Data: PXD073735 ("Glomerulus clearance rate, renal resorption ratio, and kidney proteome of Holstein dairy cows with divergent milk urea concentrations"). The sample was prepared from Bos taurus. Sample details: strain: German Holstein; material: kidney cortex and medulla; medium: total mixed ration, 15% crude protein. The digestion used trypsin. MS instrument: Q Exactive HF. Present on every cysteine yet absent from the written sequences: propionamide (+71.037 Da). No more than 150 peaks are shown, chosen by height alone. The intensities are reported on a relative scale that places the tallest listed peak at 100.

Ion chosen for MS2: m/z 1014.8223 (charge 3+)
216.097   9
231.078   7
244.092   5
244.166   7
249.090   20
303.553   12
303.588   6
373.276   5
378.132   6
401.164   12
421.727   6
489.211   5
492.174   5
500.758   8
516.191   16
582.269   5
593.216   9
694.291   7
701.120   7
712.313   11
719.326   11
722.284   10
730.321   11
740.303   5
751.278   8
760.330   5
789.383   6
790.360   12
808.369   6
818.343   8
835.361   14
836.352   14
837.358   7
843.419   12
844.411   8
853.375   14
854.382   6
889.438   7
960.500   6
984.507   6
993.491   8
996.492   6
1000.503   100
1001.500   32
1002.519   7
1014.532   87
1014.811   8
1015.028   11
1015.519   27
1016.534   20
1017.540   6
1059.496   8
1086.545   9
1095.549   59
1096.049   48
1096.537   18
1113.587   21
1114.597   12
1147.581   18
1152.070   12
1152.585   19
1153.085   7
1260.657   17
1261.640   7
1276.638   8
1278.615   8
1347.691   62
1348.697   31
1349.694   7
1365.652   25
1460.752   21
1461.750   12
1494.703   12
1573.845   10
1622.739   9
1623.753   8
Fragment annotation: 582.269 y_4; 719.326 y_5 +H; 790.360 y_6 +A; 1000.503 y_8 +PL; 500.758 y_8++; 1113.587 y_9 +L; 1260.657 y_10 +F; 1347.691 y_11 +S; 1460.752 y_12 +I; 1573.845 y_13 +L; 996.492 y_17++; 1095.549 y_19++ +PT; 1152.070 y_20++ +I; 249.090 b_2 +M(+15.99)T; 378.132 b_3 +E; 492.174 b_4 +N; 593.216 b_5 +T; 740.303 b_6 +F; 853.375 b_7 +I; 1086.545 y_19-H2O++; 231.078 b_2-H2O; 722.284 b_6-H2O; 835.361 b_7-H2O; 836.352 b_7-NH3; 993.491 precursor-CH4SO+++; 216.097 internal NT; 244.092 internal EN; 401.164 internal PTSD; 516.191 internal PTSDD; 837.358 b_7-NH3 13C; 854.382 b_7 13C; 1001.500 y_8 13C; 1096.049 y_19++ 13C; 1114.597 y_9 13C; 1348.697 y_11 13C; 1349.694 y_11 13C2; 1461.750 y_12 13C
Candidates, best first:
* M(+15.99)TENTFIPTSDDTLISFLPLAHMFER (confidence 99%)
Modifications: oxidation on M1 | Elemental formula: C136H208N32O43S2 | Calculated monoisotopic mass: 3041.4514 Da | Explained intensity: 59% | Backbone bonds with an ion: 16 of 25 | Taxon: Bos taurus | Order not fixed by the main ion series: M1-T2, P8-T9, S10-T13, P19-L20, M23-R26